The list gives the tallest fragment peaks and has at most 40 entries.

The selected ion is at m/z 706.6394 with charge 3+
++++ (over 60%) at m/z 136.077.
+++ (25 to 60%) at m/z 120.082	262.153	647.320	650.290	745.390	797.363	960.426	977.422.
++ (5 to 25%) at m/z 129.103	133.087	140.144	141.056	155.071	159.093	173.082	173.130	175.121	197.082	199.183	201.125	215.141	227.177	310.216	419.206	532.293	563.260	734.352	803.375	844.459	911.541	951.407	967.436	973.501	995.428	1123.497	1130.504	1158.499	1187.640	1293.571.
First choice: RFDIDSC(cam)TYYFSWDSR (secure, 99%)
PTMs: carbamidomethylation on C7; Chemical formula: C95H128N24O30S; Calculated monoisotopic mass: 2116.8949 Da; Precursor error: +0.7 ppm; Share of listed intensity explained: 71%; Cleavages seen: 11 of 15; Neutral mass: 2116.896 Da; Order not shown by the fragments: R1-D3, C7-T8, W13-D14
Ions assigned: Y immonium = 136.077, y2 = 262.153, y6 = 797.363, b5 = 647.320, y7 = 960.426, F immonium = 120.082, y5 = 650.290, b8-H2O = 977.422, b8 = 995.428, b3 = 419.206, a8 = 967.436, y1 = 175.121, a9 = 1130.504, W immonium = 159.093, b4 = 532.293, b6 = 734.352, b9 = 1158.499, y8 = 1123.497, y4 = 563.260

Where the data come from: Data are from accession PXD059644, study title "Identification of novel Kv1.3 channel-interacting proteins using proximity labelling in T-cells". Organism of origin: Homo sapiens. Protein digestion was performed with trypsin. Mass spectrometer: Q Exactive. Charge deconvolution was applied to those fragments whose charge was readable.